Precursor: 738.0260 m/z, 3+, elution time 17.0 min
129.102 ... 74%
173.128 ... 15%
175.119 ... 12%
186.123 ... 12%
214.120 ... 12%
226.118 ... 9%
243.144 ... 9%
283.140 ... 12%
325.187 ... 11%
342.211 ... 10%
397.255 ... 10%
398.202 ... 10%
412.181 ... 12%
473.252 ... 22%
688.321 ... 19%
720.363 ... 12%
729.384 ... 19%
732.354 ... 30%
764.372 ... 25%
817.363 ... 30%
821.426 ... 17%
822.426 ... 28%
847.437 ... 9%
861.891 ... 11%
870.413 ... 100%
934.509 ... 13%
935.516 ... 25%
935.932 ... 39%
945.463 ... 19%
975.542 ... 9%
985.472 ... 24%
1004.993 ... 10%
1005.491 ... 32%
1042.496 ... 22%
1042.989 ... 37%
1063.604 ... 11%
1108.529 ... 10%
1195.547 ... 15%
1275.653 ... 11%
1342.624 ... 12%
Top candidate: KNVMPDGKFSYKENGNMPR
ID confidence: confident
Precursor mass error: -0.1 ppm; Share of listed intensity explained: 61%; Cleavages seen: 12 of 18; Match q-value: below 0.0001; Protein match: Terpene cyclase/mutase family protein (Amuc_1123, B2UR64); Location: 347-365; Precursor neutral mass: 2211.056 Da
Matched peaks: 870.413 y15++, 935.932 y16++, 1042.989 y18++ iso1, 732.354 parent-NH3+++, 817.363 y7, 764.372 y13++, 985.472 y17++, 473.252 b4, 1042.496 y18++, 688.321 y6, 945.463 y8, 1195.547 y10, 175.119 y1, 214.120 int NV, 1342.624 y11, 186.123 int GK, 861.891 y15-NH3++, 325.187 b3-NH3, 342.211 b3, 398.202 int PDGK, 1108.529 y9, 226.118 b2-NH3, 243.144 b2

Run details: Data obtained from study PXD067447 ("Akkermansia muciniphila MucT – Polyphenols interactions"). The sample material stems from Akkermansia muciniphila ATCC BAA-835. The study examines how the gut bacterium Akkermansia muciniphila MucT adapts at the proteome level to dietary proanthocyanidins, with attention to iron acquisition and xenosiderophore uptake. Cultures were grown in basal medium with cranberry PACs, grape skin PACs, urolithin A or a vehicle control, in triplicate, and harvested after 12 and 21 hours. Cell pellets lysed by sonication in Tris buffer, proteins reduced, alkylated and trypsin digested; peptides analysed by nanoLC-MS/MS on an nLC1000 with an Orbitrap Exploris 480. The sample: strain: MucT (ATCC BAA-835); material: cells; medium: basal medium; treatment: vehicle control; time: 21 h. Enzyme used for proteolysis: trypsin. Acquired on Orbitrap Exploris 480 with HCD.